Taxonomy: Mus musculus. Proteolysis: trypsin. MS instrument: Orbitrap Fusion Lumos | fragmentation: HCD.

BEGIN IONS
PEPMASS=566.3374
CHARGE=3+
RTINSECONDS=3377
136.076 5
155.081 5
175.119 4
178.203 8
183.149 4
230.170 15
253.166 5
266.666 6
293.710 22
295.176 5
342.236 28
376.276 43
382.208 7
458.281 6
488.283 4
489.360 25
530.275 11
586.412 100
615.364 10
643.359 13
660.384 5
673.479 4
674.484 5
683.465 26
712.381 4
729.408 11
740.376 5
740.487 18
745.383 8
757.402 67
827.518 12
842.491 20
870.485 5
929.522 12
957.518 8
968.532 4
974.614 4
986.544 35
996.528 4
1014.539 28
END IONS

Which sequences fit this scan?
  LREMLNISGPPLK[+229.1629]: firm, 99%

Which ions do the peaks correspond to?
- 376.276: y1
- 489.360: y2
- 586.412: y3
- 293.710: y3^2+
- 683.465: y4
- 342.236: y4^2+
- 740.487: y5
- 827.518: y6
- 530.275: b4
- 643.359: b5
- 757.402: b6
- 870.485: b7
- 957.518: b8
- 1014.539: b9
- 253.166: b2-NH3
- 382.208: b3-NH3
- 740.376: b6-NH3
- 996.528: b9-H2O
- 615.364: a5
- 729.408: a6
- 842.491: a7
- 929.522: a8
- 986.544: a9
- 155.081: GP internal
- 230.170: cleaved tag

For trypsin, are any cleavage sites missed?
1 skipped, after R2.

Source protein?
Cytosol aminopeptidase (Lap3, Q9CPY7), residues 67 to 79.

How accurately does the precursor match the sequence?
Taking 566.3376 as the calculated m/z, the error equals -0.3 ppm.